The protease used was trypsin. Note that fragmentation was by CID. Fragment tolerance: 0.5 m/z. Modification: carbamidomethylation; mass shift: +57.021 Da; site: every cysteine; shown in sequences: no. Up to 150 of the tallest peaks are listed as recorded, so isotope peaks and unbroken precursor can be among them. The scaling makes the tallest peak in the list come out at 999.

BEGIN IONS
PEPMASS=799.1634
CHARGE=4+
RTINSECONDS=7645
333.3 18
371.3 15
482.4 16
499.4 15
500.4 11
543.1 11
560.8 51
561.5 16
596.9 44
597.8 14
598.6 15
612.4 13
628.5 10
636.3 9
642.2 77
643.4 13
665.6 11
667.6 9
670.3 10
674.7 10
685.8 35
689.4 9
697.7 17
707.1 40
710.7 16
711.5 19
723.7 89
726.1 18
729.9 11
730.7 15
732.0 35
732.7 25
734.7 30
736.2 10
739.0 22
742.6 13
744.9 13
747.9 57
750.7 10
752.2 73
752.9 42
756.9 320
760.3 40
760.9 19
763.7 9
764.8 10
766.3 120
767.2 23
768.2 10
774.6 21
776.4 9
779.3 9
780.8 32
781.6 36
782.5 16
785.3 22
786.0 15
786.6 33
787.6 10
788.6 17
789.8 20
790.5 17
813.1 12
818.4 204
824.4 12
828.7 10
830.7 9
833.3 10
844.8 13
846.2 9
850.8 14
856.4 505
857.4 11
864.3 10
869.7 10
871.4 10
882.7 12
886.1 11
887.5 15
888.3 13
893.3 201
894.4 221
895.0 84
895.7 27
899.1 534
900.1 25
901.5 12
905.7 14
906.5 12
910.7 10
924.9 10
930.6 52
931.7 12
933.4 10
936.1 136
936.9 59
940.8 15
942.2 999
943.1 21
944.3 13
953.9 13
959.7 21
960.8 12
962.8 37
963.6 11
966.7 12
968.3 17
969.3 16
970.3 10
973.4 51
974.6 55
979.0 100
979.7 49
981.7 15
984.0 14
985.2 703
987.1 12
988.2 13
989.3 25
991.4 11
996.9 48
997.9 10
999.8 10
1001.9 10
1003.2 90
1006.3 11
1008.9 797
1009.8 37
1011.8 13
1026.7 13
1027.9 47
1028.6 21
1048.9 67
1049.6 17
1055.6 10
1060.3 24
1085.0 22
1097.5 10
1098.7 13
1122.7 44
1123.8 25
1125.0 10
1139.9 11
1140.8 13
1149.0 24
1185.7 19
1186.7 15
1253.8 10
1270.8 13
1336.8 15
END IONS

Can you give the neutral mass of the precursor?
The calculation (m/z − 1.00728) × 4 returns 3192.624 Da.

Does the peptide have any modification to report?
Modified: yes (a heavy SILAC label on K13, a heavy SILAC label on R24 and a heavy SILAC label on R28).

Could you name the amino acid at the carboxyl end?
It is arginine (R).

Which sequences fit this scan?
#1 GLAEEQNGVQLMK(+8.01)PIDNLDNLLDR(+10.01)ANER(+10.01) - confident

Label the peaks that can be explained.
723.7: y18³⁺; 732.0: y12²⁺; 766.3: y19³⁺; 818.4: y21³⁺; 856.4: y22³⁺; 894.4: y15²⁺; 899.1: y23³⁺ or b24³⁺; 936.1: y24-H2O³⁺; 942.2: y24³⁺; 962.8: y16²⁺; 979.0: y25-H2O³⁺; 985.2: y25³⁺; 1008.9: y26³⁺; 1027.9: y17²⁺

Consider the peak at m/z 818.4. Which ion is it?
m/z 818.4 is identified as y21³⁺, representing the last 21 residues (GVQLMKPIDNLDNLLDRANER), charge 3+.

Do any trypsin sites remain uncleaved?
Missed sites: 0.

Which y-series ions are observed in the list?
y12, y15, y16, y17, y18, y19, y21, y22, y24, y25 and y26.